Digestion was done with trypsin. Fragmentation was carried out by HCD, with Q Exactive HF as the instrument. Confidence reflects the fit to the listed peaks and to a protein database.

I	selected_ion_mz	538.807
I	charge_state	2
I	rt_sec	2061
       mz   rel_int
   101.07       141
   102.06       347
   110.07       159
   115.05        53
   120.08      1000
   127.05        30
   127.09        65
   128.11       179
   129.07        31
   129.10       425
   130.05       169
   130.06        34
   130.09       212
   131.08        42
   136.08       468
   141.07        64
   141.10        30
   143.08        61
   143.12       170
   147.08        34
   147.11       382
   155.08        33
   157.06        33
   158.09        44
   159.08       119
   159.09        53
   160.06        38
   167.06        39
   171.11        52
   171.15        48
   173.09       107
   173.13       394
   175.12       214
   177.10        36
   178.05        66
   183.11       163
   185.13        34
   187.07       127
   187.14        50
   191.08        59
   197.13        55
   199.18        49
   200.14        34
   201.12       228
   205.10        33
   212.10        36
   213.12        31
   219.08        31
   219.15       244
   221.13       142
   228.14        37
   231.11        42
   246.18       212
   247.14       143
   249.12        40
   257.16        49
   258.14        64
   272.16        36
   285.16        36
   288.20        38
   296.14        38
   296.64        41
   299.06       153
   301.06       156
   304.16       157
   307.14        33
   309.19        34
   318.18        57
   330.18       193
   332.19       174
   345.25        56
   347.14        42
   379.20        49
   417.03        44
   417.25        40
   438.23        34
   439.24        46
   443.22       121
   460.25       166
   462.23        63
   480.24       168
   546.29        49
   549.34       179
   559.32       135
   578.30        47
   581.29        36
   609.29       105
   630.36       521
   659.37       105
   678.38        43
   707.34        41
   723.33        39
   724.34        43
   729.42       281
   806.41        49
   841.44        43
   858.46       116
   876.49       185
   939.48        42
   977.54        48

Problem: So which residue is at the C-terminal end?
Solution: Lysine, symbol K.

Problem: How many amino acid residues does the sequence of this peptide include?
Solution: 10 amino acid residues.

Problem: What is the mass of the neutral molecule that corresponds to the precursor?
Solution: Neutral mass: 1075.599 Da; formula: (m/z − 1.00728) × 2.

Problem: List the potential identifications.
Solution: VTFVAVQGQK
P(correct): 0.99
Alternative assignments: none in contention

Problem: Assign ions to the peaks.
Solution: Q immonium = 101.07 | F immonium = 120.08 | y1-H2O = 129.10 | y1-NH3 = 130.09 | y1 = 147.11 | a2 = 173.13 | b2-H2O = 183.11 | b2 = 201.12 | y2-H2O = 257.16 | y2-NH3 = 258.14 | VQG internal = 285.16 | FVA internal = 318.18 | b3-H2O = 330.18 | y3 = 332.19 | FVAV internal = 417.25 | y4-NH3 = 443.22 | y4 = 460.25 | y5 = 559.32 | y6 = 630.36 | y7 = 729.42 | y8 = 876.49 | y9 = 977.54

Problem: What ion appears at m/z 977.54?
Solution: Peak at m/z 977.54, assigned y9: the last 9 residues (TFVAVQGQK), charge 1+.

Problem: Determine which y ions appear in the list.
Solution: y1, y3, y4, y5, y6, y7, y8 and y9.

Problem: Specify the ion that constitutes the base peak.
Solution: m/z 120.08 corresponds to F immonium, i.e. the immonium ion of phenylalanine.